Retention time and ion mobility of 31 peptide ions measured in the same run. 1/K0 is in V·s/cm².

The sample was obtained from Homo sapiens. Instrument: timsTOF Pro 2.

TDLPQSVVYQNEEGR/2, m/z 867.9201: 56.3 min, 1/K0 1.084
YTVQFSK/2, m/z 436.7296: 41.8 min, 1/K0 0.802
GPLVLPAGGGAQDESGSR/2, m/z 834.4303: 55.5 min, 1/K0 1.064
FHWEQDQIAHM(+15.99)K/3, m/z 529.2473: 40.9 min, 1/K0 0.853
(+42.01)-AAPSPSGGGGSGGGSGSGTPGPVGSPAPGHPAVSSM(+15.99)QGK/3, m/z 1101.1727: 50.0 min, 1/K0 1.194
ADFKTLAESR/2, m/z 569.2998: 47.3 min, 1/K0 0.949
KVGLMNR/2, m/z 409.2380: 49.7 min, 1/K0 0.772
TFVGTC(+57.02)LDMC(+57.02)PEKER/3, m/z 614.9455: 57.8 min, 1/K0 0.918
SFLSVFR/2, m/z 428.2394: 72.0 min, 1/K0 0.805
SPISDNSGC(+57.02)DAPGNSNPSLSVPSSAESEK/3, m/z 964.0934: 57.2 min, 1/K0 1.031
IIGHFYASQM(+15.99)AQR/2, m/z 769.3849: 39.6 min, 1/K0 1.061
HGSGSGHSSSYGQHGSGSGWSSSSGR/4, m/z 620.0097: 19.8 min, 1/K0 0.865
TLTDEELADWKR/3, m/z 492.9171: 57.2 min, 1/K0 0.829
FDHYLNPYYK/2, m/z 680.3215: 53.1 min, 1/K0 1.041
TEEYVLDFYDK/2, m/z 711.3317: 73.3 min, 1/K0 1.014
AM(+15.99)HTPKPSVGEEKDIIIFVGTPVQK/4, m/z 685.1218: 63.8 min, 1/K0 0.989
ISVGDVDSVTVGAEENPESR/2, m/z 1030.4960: 66.0 min, 1/K0 1.185
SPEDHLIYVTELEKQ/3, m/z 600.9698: 68.0 min, 1/K0 0.820
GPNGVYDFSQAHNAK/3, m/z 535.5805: 43.8 min, 1/K0 0.864
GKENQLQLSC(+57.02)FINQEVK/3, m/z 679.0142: 69.7 min, 1/K0 0.923
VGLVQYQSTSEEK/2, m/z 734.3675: 45.6 min, 1/K0 1.032
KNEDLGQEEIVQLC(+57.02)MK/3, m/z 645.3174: 63.9 min, 1/K0 0.935
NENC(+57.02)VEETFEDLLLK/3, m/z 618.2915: 96.7 min, 1/K0 0.901
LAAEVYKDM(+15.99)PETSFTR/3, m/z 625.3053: 55.1 min, 1/K0 0.896
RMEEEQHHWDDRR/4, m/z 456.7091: 14.1 min, 1/K0 0.744
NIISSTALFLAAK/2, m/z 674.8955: 85.5 min, 1/K0 1.049
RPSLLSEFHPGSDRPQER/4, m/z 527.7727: 46.9 min, 1/K0 0.835
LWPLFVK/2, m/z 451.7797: 81.0 min, 1/K0 0.870
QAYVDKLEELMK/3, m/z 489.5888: 71.9 min, 1/K0 0.811
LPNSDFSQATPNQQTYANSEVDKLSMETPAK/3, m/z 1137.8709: 68.6 min, 1/K0 1.139
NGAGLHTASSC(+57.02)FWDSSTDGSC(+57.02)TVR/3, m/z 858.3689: 58.3 min, 1/K0 0.976